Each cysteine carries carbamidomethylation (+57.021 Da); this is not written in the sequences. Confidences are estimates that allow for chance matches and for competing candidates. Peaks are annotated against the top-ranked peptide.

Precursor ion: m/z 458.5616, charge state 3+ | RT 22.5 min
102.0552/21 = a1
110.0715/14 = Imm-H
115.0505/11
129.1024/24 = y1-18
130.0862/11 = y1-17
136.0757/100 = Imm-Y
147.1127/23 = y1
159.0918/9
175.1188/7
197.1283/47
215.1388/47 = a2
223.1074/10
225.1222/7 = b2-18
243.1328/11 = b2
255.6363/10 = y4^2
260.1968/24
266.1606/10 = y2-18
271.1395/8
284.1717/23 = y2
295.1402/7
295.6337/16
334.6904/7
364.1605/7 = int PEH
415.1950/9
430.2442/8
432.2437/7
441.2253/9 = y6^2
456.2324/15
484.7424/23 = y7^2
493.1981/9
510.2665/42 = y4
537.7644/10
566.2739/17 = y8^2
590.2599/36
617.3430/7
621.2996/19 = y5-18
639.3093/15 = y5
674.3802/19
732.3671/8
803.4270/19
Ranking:
1. ELYSK[GG]EPEHK: 99%
Modifications: a diglycine remnant of ubiquitin on K5
Mass error: +0.5 ppm
Matched intensity: 60%
Cleavages seen: 7 of 9
Protein match: C-type lectin domain family 12 member A (Clec12a, Q504P2)
Protein positions: 120-129
Order not shown by the fragments: E1-L2, P7-E8

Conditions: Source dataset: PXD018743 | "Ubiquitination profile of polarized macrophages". In terms of species, the sample is from Mus musculus. Experimental condition: material: macrophages; treatment: interleukin-4; extract: K-ε-GG ubiquitin remnant peptide enrichment. enzyme=trypsin. Measured on Q Exactive (HCD).